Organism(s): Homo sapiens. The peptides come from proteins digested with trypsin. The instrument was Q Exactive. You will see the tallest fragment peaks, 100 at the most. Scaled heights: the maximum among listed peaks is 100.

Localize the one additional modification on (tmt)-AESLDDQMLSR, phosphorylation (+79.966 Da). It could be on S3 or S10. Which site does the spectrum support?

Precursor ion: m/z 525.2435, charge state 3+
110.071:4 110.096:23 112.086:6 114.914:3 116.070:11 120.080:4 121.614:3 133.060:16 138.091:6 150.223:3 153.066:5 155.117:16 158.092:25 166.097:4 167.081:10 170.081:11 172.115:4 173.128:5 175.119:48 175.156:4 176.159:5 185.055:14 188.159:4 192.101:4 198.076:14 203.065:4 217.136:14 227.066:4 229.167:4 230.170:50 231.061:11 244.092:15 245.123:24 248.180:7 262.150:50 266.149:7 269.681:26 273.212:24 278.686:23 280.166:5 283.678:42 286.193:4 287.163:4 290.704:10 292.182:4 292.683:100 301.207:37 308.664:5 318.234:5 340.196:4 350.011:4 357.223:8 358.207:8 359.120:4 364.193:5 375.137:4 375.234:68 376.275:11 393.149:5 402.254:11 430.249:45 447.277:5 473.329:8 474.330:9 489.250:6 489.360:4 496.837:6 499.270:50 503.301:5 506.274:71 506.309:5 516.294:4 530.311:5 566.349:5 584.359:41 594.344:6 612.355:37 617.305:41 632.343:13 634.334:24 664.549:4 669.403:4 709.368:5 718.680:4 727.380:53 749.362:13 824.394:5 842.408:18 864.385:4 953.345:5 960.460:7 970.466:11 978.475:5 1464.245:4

Judged by y2 at 262.150, y3 at 375.234 and y4 at 506.274, the fit is to S3 and not to S10. Result: site S3, (tmt)-AES(ph)LDDQMLSR.

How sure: 99%
Assigned peaks: {"R-17 immonium": 112.086, "y1-17": 158.092, "y1": 175.119, "int DD-28": 203.065, "intact tag": 230.170, "int DD": 231.061, "int DQ": 244.092, "y2-17": 245.123, "y2": 262.150, "a1": 273.212, "b1": 301.207, "y5-18^2": 308.664, "y3-18": 357.223, "y3-17": 358.207, "int DDQ": 359.120, "y3": 375.234, "a2": 402.254, "b2": 430.249, "y4-17": 489.250, "b3-98": 499.270, "y4": 506.274, "b4-98": 612.355, "y5-17": 617.305, "y5": 634.334, "b5-98": 727.380, "y6": 749.362, "b6-98": 842.408, "y7": 864.385, "b7-98": 970.466}